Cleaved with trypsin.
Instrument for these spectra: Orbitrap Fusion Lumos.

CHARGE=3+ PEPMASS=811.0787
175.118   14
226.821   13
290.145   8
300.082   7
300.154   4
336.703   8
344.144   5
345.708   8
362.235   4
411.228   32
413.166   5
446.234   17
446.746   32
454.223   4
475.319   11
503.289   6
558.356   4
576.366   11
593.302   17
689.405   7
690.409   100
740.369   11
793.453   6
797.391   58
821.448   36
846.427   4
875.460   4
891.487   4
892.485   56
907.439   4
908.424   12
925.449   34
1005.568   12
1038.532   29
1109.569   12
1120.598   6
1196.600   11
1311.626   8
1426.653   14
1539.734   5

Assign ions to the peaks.
175.118 (y1), 290.145 (y2), 446.234 (y4), 593.302 (y5), 740.369 (y6), 797.391 (y7), 925.449 (y8), 1038.532 (y9), 1109.569 (y10), 1196.600 (y11), 1311.626 (y12), 1426.653 (y13), 1539.734 (y14), 362.235 (b1), 475.319 (b2), 576.366 (b3), 690.409 (b4), 821.448 (b5), 892.485 (b6), 1005.568 (b7), 1120.598 (b8), 907.439 (y8-H2O), 908.424 (y8-NH3), 454.223 (y8-H2O^2), 558.356 (b3-H2O), 875.460 (b6-NH3), 793.453 (a5), 300.154 (int ALD), 344.144 (int LDD)

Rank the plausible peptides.
[TMTpro]-GLTNMALDDSALQGFFGVDR
ID confidence: very strong
Competing matches: -

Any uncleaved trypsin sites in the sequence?
Zero missed sites.

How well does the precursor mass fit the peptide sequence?
The expected m/z is 811.0797, making the error -1.3 ppm.

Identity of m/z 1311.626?
m/z 1311.626 represents y12, namely the last 12 residues (DSALQGFFGVDR), charge 1+.